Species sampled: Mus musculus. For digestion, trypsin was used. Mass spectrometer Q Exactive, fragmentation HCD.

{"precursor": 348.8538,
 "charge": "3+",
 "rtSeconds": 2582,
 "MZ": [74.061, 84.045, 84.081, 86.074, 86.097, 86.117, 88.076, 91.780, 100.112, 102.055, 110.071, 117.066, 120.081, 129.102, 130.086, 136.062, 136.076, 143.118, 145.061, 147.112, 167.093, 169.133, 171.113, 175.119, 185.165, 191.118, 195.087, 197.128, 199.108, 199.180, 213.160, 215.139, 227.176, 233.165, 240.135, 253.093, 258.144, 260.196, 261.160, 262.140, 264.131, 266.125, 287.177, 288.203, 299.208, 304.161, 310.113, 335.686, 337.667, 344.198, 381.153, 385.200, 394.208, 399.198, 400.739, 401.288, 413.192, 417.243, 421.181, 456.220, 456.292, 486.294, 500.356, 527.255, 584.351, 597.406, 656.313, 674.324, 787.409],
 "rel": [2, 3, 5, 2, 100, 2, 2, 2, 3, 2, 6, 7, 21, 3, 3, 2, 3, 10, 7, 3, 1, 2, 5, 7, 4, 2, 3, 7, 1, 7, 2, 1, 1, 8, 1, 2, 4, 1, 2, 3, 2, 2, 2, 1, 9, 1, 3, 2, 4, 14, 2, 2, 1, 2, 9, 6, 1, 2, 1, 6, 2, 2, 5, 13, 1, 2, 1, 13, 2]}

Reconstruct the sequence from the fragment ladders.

The precursor m/z of 348.8538 at charge 3+ translates to a neutral mass of 1043.540 Da.

Series: y; read from: C-terminus; start: water plus a proton (19.018):
y1 147.112: +128.094 = K
y2 262.140: +115.028 = D
y3 399.198: +137.058 = H
y4 456.220: +57.022 = G
y5 527.255: +71.035 = A
y6 674.324: +147.069 = F
y7 787.409: +113.085 = L/I
Step from the last y ion to MH+: 257.14 = possibly E + K, or R + T

Here is the b series, read from the N-terminus and starting from a proton (1.007):
b2 145.061: +144.054 = possibly G + S
b3 258.144: +113.083 = L/I

Reading, N- to C-terminus: [144.054]LLFAGHDK (unresolved stretches are given as masses). L is written for L/I.

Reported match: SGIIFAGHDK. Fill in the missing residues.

Gap 144.054 -> SG (144.053)
Calculated mass 1043.540 Da; observed 1043.540 Da.

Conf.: confident, 99%
What each peak is: 74.061 [y1 2+]; 84.081 [imm. K-NH3]; 86.097 [imm. L/I]; 110.071 [imm. H]; 117.066 [a2]; 120.081 [imm. F]; 129.102 [y1-H2O]; 130.086 [y1-NH3]; 143.118 [int. GI-CO]; 145.061 [b2]; 147.112 [y1]; 167.093 [int. GH-CO]; 171.113 [int. GI]; 195.087 [int. GH]; 199.180 [int. II-CO]; 227.176 [int. II]; 233.165 [int. IF-CO]; 240.135 [b3-H2O]; 253.093 [int. HD]; 258.144 [b3]; 261.160 [int. IF]; 262.140 [y2]; 264.131 [y5 2+]; 266.125 [int. AGH]; 310.113 [int. GHD]; 337.667 [y6 2+]; 381.153 [int. AGHD]; 385.200 [y7-H2O 2+]; 394.208 [y7 2+]; 399.198 [y3]; 413.192 [int. FAGH]; 456.220 [y4]; 527.255 [y5]; 656.313 [y6-H2O]; 674.324 [y6]; 787.409 [y7]